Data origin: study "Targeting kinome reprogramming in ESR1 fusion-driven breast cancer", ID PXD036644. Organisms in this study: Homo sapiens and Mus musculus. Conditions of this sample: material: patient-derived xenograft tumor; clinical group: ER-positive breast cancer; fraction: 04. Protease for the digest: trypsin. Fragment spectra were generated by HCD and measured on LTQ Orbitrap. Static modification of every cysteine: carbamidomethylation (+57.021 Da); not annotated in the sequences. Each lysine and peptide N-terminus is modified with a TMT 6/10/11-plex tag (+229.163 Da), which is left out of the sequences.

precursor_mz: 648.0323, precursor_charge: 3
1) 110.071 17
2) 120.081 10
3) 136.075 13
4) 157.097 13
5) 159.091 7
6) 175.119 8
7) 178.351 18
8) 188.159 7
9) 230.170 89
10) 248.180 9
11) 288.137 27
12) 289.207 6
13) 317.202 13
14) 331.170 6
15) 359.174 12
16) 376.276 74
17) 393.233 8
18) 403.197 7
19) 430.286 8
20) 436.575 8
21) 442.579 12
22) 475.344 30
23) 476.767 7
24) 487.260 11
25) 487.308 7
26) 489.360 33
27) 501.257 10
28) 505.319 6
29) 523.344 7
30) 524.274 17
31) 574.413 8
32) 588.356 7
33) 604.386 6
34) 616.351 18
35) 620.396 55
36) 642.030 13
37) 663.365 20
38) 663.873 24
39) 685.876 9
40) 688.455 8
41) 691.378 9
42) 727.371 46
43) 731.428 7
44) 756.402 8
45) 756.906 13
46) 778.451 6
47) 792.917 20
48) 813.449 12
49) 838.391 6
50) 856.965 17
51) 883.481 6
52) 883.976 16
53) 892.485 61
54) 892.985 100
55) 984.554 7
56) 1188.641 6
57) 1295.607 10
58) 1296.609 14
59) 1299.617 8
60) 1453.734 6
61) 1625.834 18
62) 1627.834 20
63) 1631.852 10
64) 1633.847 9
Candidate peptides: no confident match